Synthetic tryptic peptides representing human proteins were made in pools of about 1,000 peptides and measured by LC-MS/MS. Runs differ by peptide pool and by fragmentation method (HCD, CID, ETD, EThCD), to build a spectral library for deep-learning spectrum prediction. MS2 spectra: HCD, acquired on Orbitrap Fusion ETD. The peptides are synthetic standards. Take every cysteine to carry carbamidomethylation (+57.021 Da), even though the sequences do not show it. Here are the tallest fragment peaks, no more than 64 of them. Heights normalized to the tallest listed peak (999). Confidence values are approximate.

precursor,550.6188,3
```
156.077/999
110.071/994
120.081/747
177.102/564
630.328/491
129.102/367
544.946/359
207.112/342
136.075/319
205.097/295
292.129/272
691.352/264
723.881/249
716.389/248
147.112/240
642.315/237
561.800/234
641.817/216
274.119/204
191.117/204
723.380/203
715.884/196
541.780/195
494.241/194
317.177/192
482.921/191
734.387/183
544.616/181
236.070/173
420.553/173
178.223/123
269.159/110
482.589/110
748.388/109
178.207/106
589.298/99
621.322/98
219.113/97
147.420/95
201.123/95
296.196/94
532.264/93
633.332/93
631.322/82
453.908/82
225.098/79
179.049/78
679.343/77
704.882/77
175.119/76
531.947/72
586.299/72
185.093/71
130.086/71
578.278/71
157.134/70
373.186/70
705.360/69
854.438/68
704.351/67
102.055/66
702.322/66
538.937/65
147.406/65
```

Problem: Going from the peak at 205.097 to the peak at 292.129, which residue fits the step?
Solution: The residue mass of serine (S) is 87.032, which matches the gap of 87.032.

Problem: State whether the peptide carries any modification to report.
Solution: Modifications to report: none.

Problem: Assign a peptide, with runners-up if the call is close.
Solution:
#1 GFSVHSSLTTHQVIH, 0.99

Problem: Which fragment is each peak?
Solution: 110.071 imm(H), 120.081 imm(F), 156.077 y(1), 177.102 a(2), 201.123 int. SL, 205.097 b(2), 225.098 int. HS, 269.159 y(2), 274.119 b(3)-H2O, 292.129 b(3), 317.177 y(5)++, 373.186 b(4)-H2O, 482.589 y(13)+++, 482.921 y(13)+++ isotope, 544.616 precursor-H2O+++, 544.946 precursor-NH3+++, 561.800 y(10)++, 621.322 y(11)-H2O++, 630.328 y(11)++, 641.817 b(12)++, 642.315 b(12)++ isotope, 691.352 b(13)++, 702.322 b(7), 716.389 y(6)-H2O, 723.380 y(13)++, 723.881 y(13)++ isotope, 734.387 y(6)